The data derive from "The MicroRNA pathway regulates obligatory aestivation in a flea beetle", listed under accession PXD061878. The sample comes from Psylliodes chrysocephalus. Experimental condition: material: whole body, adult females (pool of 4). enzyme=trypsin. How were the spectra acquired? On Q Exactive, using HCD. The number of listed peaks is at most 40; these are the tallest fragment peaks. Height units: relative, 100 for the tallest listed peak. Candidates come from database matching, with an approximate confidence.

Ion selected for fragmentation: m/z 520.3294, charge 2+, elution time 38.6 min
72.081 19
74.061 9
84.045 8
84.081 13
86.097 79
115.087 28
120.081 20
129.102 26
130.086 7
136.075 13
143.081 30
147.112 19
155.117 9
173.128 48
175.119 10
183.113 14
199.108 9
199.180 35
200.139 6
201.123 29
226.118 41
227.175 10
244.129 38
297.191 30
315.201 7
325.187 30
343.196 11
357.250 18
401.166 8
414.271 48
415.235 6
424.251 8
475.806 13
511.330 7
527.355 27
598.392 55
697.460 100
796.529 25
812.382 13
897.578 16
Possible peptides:
1. AATVVAIGPLK, confident, 99%
Modified residues: none; Chemical formula: C48H86N12O13; Calculated monoisotopic mass: 1038.6437 Da; Source protein: Cyclic nucleotide-binding domain-containing protein (PSYICH_LOCUS13090, A0A9P0D6M5); Position in protein: 327-337; Species: Psylliodes chrysocephalus; Residues the ladder does not order: P9-L10
Fragment ions: V immonium (72.081), T immonium (74.061), K-NH3 immonium (84.081), L/I immonium (86.097), a2 (115.087), y1-H2O (129.102), y1-NH3 (130.086), b2 (143.081), y1 (147.112), int TV-CO (173.128), int TV-H2O (183.113), int TV (201.123), b3-H2O (226.118), b3 (244.129), a4 (315.201), b4-H2O (325.187), b4 (343.196), y3 (357.250), y4 (414.271), b5-H2O (424.251), y10-H2O++ (475.806), y5 (527.355), y6 (598.392), y7 (697.460), y8 (796.529), y9 (897.578)